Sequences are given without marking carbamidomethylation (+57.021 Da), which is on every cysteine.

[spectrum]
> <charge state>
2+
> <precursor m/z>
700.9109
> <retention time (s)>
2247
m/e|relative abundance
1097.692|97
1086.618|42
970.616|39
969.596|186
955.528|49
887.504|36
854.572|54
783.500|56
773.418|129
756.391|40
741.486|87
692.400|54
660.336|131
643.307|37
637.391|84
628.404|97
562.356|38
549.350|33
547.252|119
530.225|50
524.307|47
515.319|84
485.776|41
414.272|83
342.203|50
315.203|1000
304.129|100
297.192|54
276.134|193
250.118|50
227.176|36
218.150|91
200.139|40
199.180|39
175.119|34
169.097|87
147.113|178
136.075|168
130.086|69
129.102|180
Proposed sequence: (+26.02)-NYKDLIITVPAK
How sure: very likely, 85%
Next best: none
Mods: an acetaldehyde adduct on the N-terminus
Calculated mass: 1399.8075 Da
Backbone bonds with an ion: 10 of 11
Taxon: Flavobacterium johnsoniae
Observed mass: 1399.807 Da
Stretches of unproven order: N1-Y2
Peaks accounted for:
315.20,y3
276.13,a2
969.60,y9
129.10,y1-18
147.11,y1
136.08,imm(Y)
660.34,b5
773.42,b6
547.25,b4
304.13,b2
628.40,y6
1097.69,y10
218.15,y2
169.10,PA internal
741.49,y7
515.32,y5
414.27,y4
130.09,y1-17
692.40,parent-17^2+
854.57,y8
297.19,y3-18
342.20,DLI internal
530.23,b4-17
1086.62,b9
200.14,y2-18
756.39,b6-17
199.18,LI-28 internal
643.31,b5-17
227.18,LI internal
549.35,y10^2+

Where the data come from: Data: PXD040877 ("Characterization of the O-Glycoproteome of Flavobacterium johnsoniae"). Species sampled: Flavobacterium johnsoniae UW101. The sample: strain: UW101; extract: SDS-PAGE gel bands, trypsin digest. Enzymatic digestion was performed using trypsin. Note that the instrument was Orbitrap Fusion Lumos.